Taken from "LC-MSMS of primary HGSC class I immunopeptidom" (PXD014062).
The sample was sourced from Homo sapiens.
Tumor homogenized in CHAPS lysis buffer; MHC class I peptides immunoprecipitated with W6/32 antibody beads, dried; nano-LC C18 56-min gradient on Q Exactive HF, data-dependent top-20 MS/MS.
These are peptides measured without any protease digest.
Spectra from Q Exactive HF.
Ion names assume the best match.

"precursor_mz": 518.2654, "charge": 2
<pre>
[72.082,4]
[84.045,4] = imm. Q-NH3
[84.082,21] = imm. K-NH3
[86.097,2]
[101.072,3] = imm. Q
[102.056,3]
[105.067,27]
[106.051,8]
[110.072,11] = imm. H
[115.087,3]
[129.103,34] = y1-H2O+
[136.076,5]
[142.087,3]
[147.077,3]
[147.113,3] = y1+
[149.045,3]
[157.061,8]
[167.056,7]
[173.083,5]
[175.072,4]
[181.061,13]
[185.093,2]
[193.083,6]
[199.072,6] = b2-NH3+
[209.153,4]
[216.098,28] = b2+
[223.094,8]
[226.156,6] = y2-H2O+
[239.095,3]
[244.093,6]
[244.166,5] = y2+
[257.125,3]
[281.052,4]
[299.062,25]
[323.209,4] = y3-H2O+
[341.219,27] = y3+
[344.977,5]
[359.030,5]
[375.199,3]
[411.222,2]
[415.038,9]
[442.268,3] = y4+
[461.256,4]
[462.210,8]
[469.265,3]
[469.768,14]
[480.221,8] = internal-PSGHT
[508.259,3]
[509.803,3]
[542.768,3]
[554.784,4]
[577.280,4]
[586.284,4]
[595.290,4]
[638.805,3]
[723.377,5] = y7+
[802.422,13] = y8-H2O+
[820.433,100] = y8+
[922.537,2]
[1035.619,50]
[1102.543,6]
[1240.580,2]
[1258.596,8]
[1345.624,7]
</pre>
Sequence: SQPSGHTPPK
Confidence: firm, 99%
Modifications: none; Theoretical neutral mass: 1034.5145 Da; Precursor error: +1.7 ppm; Share of listed intensity explained: 47%; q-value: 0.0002; Protein: Mucin-16 (MUC16, Q8WXI7); Protein positions: 6033-6042; Protein's organism: Homo sapiens; Order taken from the database: S1-Q2, S4-H6